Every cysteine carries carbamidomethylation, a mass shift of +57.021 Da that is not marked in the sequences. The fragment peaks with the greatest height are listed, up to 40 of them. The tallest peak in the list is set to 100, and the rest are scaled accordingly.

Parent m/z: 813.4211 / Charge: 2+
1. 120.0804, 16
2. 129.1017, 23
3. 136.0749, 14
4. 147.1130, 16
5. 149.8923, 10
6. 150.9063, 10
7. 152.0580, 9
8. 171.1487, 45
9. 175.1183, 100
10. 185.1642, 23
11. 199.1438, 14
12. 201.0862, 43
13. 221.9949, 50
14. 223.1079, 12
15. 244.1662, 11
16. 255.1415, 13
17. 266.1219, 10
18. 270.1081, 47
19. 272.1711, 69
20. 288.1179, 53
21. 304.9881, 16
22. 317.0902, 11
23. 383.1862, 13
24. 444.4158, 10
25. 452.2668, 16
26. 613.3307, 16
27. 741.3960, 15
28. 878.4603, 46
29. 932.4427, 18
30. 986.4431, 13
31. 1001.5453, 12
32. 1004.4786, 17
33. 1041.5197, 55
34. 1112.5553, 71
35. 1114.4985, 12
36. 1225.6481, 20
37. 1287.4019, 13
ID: AESILAYHQQNVPR
How sure: firm, 99%
Mods: none
Formula: C71H112N22O22
Mass error: -2.8 ppm
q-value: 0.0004
From protein: B-cell CLL/lymphoma 9-like protein (Bcl9l, Q67FY2)
Species: Mus musculus
Observed mass: 1624.828 Da
Stretches of unproven order: A1-E2, Q9-V12
Fragment ions: 175.1183 y1, 272.1711 y2, 741.3960 y6, 878.4603 y7, 1041.5197 y8, 1112.5553 y9, 1225.6481 y10, 201.0862 b2, 288.1179 b3, 255.1415 y2-NH3, 270.1081 b3-H2O, 266.1219 int HQ, 136.0749 immonium Y

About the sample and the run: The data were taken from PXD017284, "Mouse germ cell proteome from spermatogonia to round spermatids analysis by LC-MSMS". Species of origin: Mus musculus. Lysis in urea/thiourea/SDS buffer, DTT reduction, IAM alkylation, trypsin digestion; high-pH reversed-phase fractionation into five fractions; Ultimate 3000 nanoLC with Q Exactive HF data-dependent MS/MS. Recorded for this sample: material: male germ cells; fraction: fraction 3. Proteins were proteolysed with trypsin. Spectra from Q Exactive HF, fragmentation method HCD.